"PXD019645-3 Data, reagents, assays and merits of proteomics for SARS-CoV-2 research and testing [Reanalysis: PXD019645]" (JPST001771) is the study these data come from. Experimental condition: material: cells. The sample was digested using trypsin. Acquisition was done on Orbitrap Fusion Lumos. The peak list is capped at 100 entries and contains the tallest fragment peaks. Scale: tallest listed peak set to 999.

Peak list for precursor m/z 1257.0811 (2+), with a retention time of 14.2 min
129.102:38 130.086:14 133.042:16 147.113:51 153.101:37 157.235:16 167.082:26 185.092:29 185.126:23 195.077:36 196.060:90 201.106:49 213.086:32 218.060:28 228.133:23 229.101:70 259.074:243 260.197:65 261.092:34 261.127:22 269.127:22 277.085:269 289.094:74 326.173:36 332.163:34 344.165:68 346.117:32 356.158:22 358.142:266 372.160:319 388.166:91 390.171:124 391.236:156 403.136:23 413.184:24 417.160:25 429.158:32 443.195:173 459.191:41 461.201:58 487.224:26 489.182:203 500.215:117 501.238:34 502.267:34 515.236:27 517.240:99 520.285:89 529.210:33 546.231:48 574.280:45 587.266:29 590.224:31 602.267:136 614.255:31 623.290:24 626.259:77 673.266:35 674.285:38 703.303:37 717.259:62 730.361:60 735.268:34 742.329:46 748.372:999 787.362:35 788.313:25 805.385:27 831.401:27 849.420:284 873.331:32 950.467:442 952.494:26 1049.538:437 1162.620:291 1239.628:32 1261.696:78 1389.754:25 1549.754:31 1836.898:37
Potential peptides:
#1 EM[Oxidation]LAGC[Carbamidomethyl]GAGTC[Carbamidomethyl]QVIVTTPMEMLK [99%]
Modifications: oxidation on M2, carbamidomethylation on C6 and carbamidomethylation on C11
Mass error: -1.1 ppm
Matched intensity: 80%
Bonds covered: 14 of 22
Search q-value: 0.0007
Measured neutral mass: 2512.148 Da
Residues the ladder does not order: E1-M2, G5-C11, P18-M19
Annotation:
m/z 129.10: y1-H2O+
m/z 130.09: y1-NH3+
m/z 133.04: C(cam) immonium
m/z 147.11: y1+
m/z 201.11: int. PM-CO
m/z 213.09: b2-CH4SO+
m/z 218.06: int. GC[Carbamidomethyl]
m/z 228.13: int. QV
m/z 229.10: int. PM
m/z 259.07: b2-H2O+
m/z 260.20: y2+
m/z 261.09: int. ME
m/z 261.13: int. M[Oxidation]L
m/z 277.09: b2+
m/z 289.09: int. C[Carbamidomethyl]Q
m/z 326.17: b3-CH4SO+
m/z 332.16: int. M[Oxidation]LA
m/z 346.12: int. AGC[Carbamidomethyl]G
m/z 358.14: int. PME
m/z 372.16: b3-H2O+
m/z 388.17: int. C[Carbamidomethyl]QV
m/z 390.17: b3+
m/z 391.24: y3+
m/z 443.20: b4-H2O+
m/z 459.19: int. TPME
m/z 461.20: b4+
m/z 489.18: int. PMEM
m/z 500.22: b5-H2O+
m/z 502.27: y4-H2O+
m/z 520.29: y4+
m/z 602.27: int. PMEML
m/z 717.26: b7-H2O+
m/z 730.36: y6-H2O+
m/z 748.37: y6+
m/z 788.31: b8-H2O+
m/z 831.40: y7-H2O+
m/z 849.42: y7+
m/z 950.47: y8+
m/z 1049.54: y9+
m/z 1162.62: y10+
m/z 1261.70: y11+
m/z 1389.75: y12+